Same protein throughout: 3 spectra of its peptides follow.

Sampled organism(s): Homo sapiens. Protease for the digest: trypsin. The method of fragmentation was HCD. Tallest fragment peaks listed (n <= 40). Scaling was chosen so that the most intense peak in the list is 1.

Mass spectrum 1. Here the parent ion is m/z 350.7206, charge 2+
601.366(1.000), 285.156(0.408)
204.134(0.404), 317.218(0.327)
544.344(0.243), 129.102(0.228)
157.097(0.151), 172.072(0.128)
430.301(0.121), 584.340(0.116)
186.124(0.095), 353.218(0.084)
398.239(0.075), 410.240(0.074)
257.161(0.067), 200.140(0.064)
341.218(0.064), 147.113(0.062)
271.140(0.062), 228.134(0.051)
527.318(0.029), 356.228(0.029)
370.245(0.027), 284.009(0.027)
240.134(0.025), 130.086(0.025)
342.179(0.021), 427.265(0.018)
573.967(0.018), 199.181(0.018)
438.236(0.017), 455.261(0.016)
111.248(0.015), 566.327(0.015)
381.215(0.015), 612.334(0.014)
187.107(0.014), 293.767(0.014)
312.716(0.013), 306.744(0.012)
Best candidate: VGNLLGK [very strong]
Fragment ions: 129.10 a2, 130.09 y1-NH3, 147.11 y1, 157.10 b2, 172.07 internal GN, 186.12 y2-H2O, 187.11 y2-NH3, 200.14 internal NL-CO, 204.13 y2, 228.13 internal NL, 271.14 b3, 285.16 internal GNL, 317.22 y3, 341.22 internal NLL, 398.24 internal GNLL, 430.30 y4, 527.32 y5-NH3, 544.34 y5, 584.34 y6-NH3, 601.37 y6

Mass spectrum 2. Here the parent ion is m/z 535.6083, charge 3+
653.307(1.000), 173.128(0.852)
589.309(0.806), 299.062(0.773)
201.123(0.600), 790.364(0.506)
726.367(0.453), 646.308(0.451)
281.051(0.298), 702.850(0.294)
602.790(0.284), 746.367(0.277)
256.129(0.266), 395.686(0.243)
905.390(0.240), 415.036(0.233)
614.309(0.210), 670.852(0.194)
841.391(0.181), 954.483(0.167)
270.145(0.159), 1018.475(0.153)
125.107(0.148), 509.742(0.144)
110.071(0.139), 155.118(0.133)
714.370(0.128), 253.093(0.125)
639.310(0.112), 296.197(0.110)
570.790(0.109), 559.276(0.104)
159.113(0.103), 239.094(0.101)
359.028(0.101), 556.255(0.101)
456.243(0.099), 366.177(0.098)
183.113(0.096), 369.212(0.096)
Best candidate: LSLSSVLDHPFM(ox)SR [very strong]
Fragment ions: 110.07 H immonium, 173.13 a2, 183.11 b2-H2O, 201.12 b2, 253.09 internal DH, 296.20 b3-H2O, 366.18 internal LDH, 395.69 y6²⁺, 509.74 y8²⁺, 556.26 y4, 559.28 y9²⁺, 570.79 y10-CH4SO²⁺, 589.31 y5-CH4SO, 602.79 y10²⁺, 614.31 y11-CH4SO²⁺, 646.31 y11²⁺, 653.31 y5, 670.85 y12-CH4SO²⁺, 702.85 y12²⁺, 714.37 y13-CH4SO²⁺, 726.37 y6-CH4SO, 746.37 y13²⁺, 790.36 y6, 841.39 y7-CH4SO, 905.39 y7, 954.48 y8-CH4SO, 1018.48 y8

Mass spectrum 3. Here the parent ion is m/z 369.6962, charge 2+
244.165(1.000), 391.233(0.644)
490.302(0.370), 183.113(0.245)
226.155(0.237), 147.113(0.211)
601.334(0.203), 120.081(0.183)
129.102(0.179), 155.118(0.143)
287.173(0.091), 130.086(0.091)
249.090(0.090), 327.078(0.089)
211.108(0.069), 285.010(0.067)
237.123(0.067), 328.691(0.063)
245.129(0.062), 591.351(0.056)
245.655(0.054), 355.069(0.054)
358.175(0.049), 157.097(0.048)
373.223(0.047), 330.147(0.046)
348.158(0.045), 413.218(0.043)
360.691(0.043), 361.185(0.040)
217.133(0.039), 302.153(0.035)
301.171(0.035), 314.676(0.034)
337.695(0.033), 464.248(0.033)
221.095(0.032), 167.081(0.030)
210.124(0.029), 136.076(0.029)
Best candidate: M(ox)TVFPK [very strong]
Fragment ions: 120.08 F immonium, 129.10 y1-H2O, 130.09 y1-NH3, 147.11 y1, 217.13 internal FP-CO, 221.10 a2, 226.16 y2-H2O, 244.17 y2, 245.13 internal FP, 245.66 y4²⁺, 249.09 b2, 287.17 y5-H2O²⁺, 330.15 b3-H2O, 337.70 parent-CH4SO²⁺, 348.16 b3, 360.69 parent-H2O²⁺, 361.19 parent-NH3²⁺, 373.22 y3-H2O, 391.23 y3, 490.30 y4, 591.35 y5

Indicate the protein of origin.
Serine/threonine-protein kinase PLK4 (PLK4, O00444).

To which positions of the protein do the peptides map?
VGNLLGK (14-20), LSLSSVLDHPFMSR (254-267), MTVFPK (322-327).

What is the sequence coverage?
27 of 970 residues, which is 3%.